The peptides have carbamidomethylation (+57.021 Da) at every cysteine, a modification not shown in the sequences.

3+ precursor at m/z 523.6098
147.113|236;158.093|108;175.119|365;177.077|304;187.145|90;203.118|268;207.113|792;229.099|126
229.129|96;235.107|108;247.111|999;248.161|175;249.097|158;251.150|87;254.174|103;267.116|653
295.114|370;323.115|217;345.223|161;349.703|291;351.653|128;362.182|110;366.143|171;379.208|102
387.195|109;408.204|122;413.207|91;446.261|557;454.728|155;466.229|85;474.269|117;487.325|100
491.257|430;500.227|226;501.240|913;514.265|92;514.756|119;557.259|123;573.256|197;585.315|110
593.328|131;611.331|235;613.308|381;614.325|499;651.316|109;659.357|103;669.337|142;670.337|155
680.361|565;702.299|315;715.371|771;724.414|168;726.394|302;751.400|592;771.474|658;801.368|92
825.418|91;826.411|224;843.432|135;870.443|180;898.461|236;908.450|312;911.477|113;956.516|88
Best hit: SFQHLLQTLNRPD
Confidence: confident, 99%
Also possible: n/a
Chemical formula: C69H109N21O21
Calculated monoisotopic mass: 1567.8107 Da
Explained intensity: 30%
Neutral mass: 1567.808 Da
Specificity: one end was not made by the enzyme
Assignments:
- 387.195: y3 +RPD
- 501.240: y4 +N
- 614.325: y5 +L
- 715.371: y6 +T
- 843.432: y7 +Q
- 956.516: y8 +L
- 235.107: b2 +SF
- 500.227: b4 +QH
- 613.308: b5 +L
- 726.394: b6 +L
- 825.418: y7-H2O
- 826.411: y7-NH3
- 207.113: a2
- 585.315: a5
- 379.208: internal-QHL

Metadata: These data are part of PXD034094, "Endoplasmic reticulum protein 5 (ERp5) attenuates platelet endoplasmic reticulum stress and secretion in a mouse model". Taxonomy: Mus musculus. Experimental condition: genotype: wild type; material: platelet releasate; treatment: thrombin 0.5 U/ml; time: 5 min; sex: male. Digestion was done with trypsin. Instrument: Q Exactive HF, HCD.